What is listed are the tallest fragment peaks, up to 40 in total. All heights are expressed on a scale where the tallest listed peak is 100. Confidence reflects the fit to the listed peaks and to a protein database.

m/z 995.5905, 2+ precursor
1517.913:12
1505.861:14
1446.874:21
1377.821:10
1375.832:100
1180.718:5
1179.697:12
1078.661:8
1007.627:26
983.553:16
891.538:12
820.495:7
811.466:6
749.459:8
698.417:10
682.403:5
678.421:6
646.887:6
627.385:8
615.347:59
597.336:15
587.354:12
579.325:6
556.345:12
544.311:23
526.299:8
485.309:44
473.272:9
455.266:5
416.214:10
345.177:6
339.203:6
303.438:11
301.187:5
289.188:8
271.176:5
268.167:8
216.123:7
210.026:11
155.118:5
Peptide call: KATTAAAPVTAPLVAAAPVAAK [99%]
Modified residues: none
Error: +2.1 ppm
Explained intensity: 83%
Cleavages seen: 12 of 21
Termini: one end was not made by the enzyme
Marked peaks:
mz,ion
289.188,y3 +AAK
485.309,y5 +PV
556.345,y6 +A
627.385,y7 +A
698.417,y8 +A
1007.627,y11 +PLV
1078.661,y12 +A
1179.697,y13 +T
1375.832,y15 +PV
1446.874,y16 +A
1517.913,y17 +A
301.187,b3 +KAT
473.272,b5 +TA
544.311,b6 +A
615.347,b7 +A
811.466,b9 +PV
983.553,b11 +TA
646.887,b14++ +PLV
682.403,b15++ +A
1505.861,b17 +AA
271.176,y3-H2O
455.266,b5-H2O
526.299,b6-H2O
597.336,b7-H2O
587.354,a7
268.167,internal-APV
339.203,internal-AAPV
345.177,internal-ATTA

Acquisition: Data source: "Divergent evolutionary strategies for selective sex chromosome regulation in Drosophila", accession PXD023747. The origin of the sample is Drosophila virilis. Conditions of this sample: treatment: FLAG pull-down of MSL2vir-FLAG; extract: anti-FLAG affinity purification, on-bead tryptic digest. Digest: trypsin. Instrument and fragmentation method: Q Exactive HF, HCD.